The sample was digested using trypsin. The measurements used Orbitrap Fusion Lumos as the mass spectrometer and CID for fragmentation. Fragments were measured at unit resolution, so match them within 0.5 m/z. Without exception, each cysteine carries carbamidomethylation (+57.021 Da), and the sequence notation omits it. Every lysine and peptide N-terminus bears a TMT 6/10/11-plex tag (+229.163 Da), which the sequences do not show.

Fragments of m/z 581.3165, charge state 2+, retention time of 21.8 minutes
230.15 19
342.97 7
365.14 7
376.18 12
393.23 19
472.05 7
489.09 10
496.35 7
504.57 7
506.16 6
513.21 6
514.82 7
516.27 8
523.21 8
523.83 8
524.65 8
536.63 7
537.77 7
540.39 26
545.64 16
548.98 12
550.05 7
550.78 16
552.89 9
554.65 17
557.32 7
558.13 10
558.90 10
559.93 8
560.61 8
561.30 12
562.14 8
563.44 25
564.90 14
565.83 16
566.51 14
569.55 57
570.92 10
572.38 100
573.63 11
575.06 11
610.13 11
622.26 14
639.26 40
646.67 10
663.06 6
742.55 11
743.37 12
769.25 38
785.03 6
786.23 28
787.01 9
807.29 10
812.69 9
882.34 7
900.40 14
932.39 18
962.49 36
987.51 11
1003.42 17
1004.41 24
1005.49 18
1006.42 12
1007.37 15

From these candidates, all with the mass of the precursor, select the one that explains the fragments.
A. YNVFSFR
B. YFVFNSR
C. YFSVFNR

Answer B: YFVFNSR.

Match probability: 99%
Ion assignments: a1 365.14, y3 376.18, b1 393.23, y4-NH3 506.16, y4 523.21, b2 540.39, parent-H2O(2+) 572.38, y5 622.26, b3 639.26, y6 769.25, b4 786.23, b5-H2O 882.34, b5 900.40, b6 987.51